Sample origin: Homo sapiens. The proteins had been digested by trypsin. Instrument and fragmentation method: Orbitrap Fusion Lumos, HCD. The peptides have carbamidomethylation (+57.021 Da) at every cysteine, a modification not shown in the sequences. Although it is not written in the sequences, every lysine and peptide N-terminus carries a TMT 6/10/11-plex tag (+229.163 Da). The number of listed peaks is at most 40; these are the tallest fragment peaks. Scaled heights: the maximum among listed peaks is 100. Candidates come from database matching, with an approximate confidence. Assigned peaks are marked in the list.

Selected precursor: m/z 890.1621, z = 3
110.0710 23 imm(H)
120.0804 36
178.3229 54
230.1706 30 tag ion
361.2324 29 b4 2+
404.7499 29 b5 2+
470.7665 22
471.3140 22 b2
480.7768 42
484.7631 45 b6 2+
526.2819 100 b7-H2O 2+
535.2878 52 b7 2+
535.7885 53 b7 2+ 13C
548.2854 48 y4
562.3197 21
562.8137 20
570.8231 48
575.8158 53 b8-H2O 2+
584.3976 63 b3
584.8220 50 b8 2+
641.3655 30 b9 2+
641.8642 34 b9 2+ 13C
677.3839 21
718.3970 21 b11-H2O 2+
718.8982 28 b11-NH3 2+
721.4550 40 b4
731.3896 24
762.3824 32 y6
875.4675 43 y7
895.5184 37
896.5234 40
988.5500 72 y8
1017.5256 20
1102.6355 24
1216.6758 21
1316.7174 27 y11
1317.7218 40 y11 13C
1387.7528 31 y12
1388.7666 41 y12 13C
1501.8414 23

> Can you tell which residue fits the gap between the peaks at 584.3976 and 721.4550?
That is a gap of 137.0574, so it matches histidine (H) (residue mass 137.0589).

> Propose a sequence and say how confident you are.
* QLLHSCTVIATNILLVDEIMR [confident, 99%]

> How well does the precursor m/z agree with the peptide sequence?
A theoretical m/z of 890.1624 puts the error at -0.4 ppm.

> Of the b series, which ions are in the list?
b2, b3, b4, b5, b6, b7, b8 and b9.

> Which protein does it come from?
T-complex protein 1 subunit zeta (CCT6A, P40227), residues 503 to 523; number of other genes with the same peptide: 1.